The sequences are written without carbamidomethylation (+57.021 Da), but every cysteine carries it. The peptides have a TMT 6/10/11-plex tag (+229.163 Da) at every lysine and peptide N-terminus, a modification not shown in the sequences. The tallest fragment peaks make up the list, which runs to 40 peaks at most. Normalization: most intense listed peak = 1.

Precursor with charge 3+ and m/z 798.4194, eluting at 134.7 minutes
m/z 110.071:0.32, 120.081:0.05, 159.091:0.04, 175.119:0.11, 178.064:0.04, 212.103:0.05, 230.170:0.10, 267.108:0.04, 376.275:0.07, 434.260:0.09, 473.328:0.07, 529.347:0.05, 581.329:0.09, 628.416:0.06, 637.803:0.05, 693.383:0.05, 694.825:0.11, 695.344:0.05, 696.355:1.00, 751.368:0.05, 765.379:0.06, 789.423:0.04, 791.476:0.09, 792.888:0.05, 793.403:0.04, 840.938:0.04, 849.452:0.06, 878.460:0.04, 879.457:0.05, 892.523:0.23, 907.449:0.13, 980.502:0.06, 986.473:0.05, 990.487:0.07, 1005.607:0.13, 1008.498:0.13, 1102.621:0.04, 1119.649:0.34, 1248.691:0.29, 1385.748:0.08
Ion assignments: y1 = 175.119, y4 = 529.347, y5 = 628.416, y6 = 791.476, y7 = 892.523, y8 = 1005.607, y9 = 1119.649, y10 = 1248.691, y11 = 1385.748, y11 2+ = 693.383, y14 2+ = 849.452, y16 2+ = 980.502, b2 = 434.260, b3 = 581.329, b4 = 696.355, b5 = 793.403, b6 = 907.449, b7 = 1008.498, b9 2+ = 637.803, b10 2+ = 694.825, b11 2+ = 751.368, y9-NH3 = 1102.621, y14-NH3 2+ = 840.938, b7-H2O = 990.487, b12-H2O 2+ = 792.888, a6 = 879.457, int(PN) = 212.103, int(HE) = 267.108, imm. H = 110.071, imm. F = 120.081, tag ion = 230.170
What it could be:
#1 GFFDPNTHENLTYVQLLR (99%)
PTMs: only the fixed ones | Precursor mass error: -0.6 ppm | Backbone bonds with an ion: 14 of 17 | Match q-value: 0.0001 | Protein match: Epiplakin 1 (EPPK1, A0ABI7VST6) | Protein's organism: Felis catus | Residues whose order the peaks leave open: G1-F2, Q15-L17

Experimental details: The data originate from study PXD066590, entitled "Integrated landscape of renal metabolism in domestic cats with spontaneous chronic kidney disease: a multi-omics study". The sample was taken from Felis catus. Recorded for this sample: material: kidney medulla. Cleaved with trypsin. The instrument used was Orbitrap Fusion Lumos.